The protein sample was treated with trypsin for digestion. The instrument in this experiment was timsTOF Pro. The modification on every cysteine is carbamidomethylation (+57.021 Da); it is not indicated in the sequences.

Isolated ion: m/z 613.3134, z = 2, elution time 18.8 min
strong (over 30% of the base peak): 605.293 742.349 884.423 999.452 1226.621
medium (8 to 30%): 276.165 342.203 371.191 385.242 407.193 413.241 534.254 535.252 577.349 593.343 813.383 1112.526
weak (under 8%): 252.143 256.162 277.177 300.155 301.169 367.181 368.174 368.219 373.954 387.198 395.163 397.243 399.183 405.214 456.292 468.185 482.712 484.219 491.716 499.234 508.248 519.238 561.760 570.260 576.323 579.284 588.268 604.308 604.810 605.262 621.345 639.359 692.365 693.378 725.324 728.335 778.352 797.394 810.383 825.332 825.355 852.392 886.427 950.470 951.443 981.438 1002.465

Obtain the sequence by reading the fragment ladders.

Since the precursor at m/z 613.3134 has charge 2+, its neutral mass is 1224.612 Da.

The y ions, taken from the C-terminus, build up from water plus a proton (19.018):
y2 276.165: +257.147 = possibly E + K, or R + T (order not shown)
y3 405.214: +129.049 = E
y4 534.254: +129.040 = E
y5 605.293: +71.039 = A
y6 742.349: +137.056 = H
y7 813.383: +71.034 = A
y8 884.423: +71.040 = A
y9 999.452: +115.029 = D
y10 1112.526: +113.074 = L/I
Difference between MH+ and the last y ion: 113.09 = L/I

The b ions, taken from the N-terminus, build up from a proton (1.007):
b 342.203: +341.196 = a gap, not read here
b 413.241: +71.038 = A
b 621.345: +208.104 = possibly A + H (order not shown)
b 692.365: +71.020 = A
b 950.470: +258.105 = perhaps E + E
Subtracting water and the last b ion from MH+: 257.14 = possibly E + K, or R + T (order not shown)

Combined: LLDAAHAEE{257.147}. These steps give only the mass of each gap. Read L as L or I.

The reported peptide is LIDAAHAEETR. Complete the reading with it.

257.147 Da is TR, whose residues add up to 257.149.
Whole peptide: calculated 1224.610 Da, measured 1224.612.

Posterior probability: 99%
Explained peaks:
- y2, 276.165
- internal-IDA, 300.155
- b3, 342.203
- internal-IDAA, 371.191
- y3-H2O, 387.198
- y3, 405.214
- y7^2+, 407.193
- b4, 413.241
- y9-NH3^2+, 491.716
- y4, 534.254
- y5-NH3, 588.268
- a6, 593.343
- precursor-H2O^2+, 604.308
- precursor-NH3^2+, 604.810
- y5, 605.293
- b6, 621.345
- b7, 692.365
- y6-NH3, 725.324
- y6, 742.349
- y7, 813.383
- y8, 884.423
- b9, 950.470
- y9-H2O, 981.438
- y9, 999.452
- y10, 1112.526